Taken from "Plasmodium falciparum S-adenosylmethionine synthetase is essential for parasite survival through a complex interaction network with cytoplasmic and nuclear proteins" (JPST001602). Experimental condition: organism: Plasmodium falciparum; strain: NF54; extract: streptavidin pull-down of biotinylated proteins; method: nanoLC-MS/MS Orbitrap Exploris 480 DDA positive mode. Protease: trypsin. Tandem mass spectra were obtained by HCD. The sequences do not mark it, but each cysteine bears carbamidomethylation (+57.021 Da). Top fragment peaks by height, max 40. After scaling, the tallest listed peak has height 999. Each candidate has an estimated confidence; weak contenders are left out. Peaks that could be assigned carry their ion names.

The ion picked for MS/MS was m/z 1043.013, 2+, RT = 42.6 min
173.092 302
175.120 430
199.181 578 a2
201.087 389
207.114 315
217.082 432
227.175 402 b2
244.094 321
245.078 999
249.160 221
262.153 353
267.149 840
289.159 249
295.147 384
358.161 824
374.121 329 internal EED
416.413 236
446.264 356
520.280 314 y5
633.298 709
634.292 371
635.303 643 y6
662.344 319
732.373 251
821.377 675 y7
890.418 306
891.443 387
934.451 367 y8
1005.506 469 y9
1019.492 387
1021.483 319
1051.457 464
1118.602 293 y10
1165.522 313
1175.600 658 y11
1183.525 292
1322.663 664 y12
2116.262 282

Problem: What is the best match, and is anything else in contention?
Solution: LLEEDYFGLAIWDNATSK (very strong)